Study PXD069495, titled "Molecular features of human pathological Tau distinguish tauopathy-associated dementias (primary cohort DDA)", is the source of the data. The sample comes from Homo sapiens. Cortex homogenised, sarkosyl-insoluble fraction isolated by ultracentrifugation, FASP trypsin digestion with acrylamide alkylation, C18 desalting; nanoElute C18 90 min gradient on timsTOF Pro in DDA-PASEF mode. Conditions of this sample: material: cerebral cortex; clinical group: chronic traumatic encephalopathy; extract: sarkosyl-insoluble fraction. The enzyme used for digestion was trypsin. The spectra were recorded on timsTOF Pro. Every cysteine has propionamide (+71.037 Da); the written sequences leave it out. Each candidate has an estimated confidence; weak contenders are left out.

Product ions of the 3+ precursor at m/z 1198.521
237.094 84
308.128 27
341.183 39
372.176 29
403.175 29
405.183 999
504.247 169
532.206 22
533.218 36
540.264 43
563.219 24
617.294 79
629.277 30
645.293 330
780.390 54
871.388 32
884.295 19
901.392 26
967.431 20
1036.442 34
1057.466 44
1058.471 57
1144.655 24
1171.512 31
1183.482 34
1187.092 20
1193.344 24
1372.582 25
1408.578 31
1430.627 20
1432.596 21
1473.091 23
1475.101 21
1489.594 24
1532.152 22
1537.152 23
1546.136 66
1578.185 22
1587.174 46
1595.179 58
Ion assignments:
237.094,y2 +AM[+15.9949]
308.128,y3 +A
405.183,y4 +P
504.247,y5 +V
780.390,y7 +YL
532.206,b4
645.293,b5 +L
871.388,b7 +PE
1057.466,b8 +W
1171.512,b9 +N
341.183,y4-CH4SO
617.294,a5
372.176,internal-EEL
1058.471,b8 M+1
Candidate: CVEELPEWNFDGSSTLQSEGSNSDMYLVPAAM[+15.9949], probability 0.90
Mods: oxidation on M32
Explained intensity: 72%
Cleavages seen: 10 of 31
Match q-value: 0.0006
From protein: Glutamine synthetase (GLUL, P15104)
Protein positions: 53-84
Protein's organism: Homo sapiens
Termini: one end was not made by the enzyme
Residues whose order the peaks leave open: C1-E4, P6-E7, F10-M25, Y26-L27, A31-M32